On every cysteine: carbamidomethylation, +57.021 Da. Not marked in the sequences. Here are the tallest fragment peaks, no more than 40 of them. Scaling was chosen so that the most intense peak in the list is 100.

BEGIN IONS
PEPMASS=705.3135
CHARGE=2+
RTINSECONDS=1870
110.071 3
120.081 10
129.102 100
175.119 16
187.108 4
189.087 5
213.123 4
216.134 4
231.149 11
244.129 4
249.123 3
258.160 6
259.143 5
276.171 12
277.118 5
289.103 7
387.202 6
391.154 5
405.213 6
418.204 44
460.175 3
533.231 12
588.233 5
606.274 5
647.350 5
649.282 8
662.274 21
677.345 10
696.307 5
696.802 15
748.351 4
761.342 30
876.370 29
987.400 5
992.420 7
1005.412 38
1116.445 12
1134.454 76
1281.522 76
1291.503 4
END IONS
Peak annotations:
y1 +R: 175.12
y4 +GGE: 418.20
y5 +D: 533.23
y6 +E: 662.27
y7 +V: 761.34
y8 +D: 876.37
y9 +E: 1005.41
y10 +E: 1134.45
y11 +F: 1281.52
b2 +KF: 276.17
b3 +E: 405.21
b5 +ED: 649.28
b6 +V: 748.35
b8 +ED: 992.42
y9-H2O: 987.40
y10-H2O: 1116.45
b2-H2O: 258.16
b2-NH3: 259.14
b3-H2O: 387.20
precursor-H2O 2+: 696.31
precursor-NH3 2+: 696.80
internal FE-CO: 249.12
internal FE: 277.12
Imm-F: 120.08
Leading candidate: KFEEDVEDGGER (99%)
Molecular formula: C58H88N16O25
Calculated mass: 1408.6107 Da
Precursor mass error: +1.3 ppm
Matched intensity: 71%
Cleavages seen: 9 of 11
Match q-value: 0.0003
Cleavage: one end was not made by the enzyme

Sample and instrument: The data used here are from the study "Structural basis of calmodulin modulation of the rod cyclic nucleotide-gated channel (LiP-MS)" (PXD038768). This sample is of Bos taurus origin. Sample conditions: material: rod outer segment membranes. The enzyme used for digestion was trypsin. Fragmentation: HCD; instrument: Orbitrap Exploris 480.